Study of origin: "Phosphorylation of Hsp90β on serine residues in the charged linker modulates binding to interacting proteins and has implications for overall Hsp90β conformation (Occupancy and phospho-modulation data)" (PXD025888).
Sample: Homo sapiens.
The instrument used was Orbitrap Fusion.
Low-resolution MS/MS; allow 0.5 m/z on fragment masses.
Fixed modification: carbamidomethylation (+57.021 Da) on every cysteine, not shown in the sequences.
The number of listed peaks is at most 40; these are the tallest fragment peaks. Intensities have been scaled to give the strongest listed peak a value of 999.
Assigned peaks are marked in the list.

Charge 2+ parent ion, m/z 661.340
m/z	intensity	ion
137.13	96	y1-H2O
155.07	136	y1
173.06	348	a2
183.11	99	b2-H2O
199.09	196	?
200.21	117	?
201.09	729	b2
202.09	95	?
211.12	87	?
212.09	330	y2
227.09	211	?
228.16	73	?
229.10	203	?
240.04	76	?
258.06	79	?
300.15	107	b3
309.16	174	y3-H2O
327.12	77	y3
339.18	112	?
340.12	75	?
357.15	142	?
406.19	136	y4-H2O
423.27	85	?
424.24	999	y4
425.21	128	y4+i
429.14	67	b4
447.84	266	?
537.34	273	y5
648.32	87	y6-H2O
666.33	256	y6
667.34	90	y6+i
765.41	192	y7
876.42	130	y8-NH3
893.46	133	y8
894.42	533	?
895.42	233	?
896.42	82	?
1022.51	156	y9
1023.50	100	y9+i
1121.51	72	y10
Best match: AEVEQVELPDGK(+8.01) [almost certain, 99%]
Modified residues: a heavy SILAC label on K12
Formula: C50[13C]6H92N12[15N]2O22
Protein match: RNA-binding protein 28 (RBM28, Q9NW13)
Taxon: Homo sapiens
Residues the ladder does not order: A1-E2